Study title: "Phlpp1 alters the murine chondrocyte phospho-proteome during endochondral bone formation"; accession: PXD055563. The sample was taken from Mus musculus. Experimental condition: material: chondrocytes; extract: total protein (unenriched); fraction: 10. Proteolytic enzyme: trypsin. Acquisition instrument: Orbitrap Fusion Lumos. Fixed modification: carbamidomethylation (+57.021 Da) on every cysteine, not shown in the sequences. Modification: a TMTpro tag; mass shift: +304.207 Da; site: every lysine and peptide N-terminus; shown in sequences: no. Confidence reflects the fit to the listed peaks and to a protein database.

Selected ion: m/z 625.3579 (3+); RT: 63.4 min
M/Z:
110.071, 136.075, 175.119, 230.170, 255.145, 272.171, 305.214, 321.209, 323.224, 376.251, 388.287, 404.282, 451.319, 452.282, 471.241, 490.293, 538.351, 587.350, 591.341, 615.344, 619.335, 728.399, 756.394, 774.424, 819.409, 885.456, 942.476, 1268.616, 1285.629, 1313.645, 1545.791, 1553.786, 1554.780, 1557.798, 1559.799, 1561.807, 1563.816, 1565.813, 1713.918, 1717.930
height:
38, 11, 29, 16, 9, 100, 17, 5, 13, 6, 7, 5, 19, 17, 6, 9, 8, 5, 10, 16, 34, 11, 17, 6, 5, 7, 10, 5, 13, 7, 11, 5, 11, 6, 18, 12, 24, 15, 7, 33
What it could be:
1. VLVQNAAGSQEK with a sodium ion in place of a proton (+21.982 Da); the site is not settled [speculative]
Precursor neutral mass: 1873.052 Da
Assigned peaks:
m/z 451.32: y1
m/z 404.28: b1
m/z 305.21: whole tag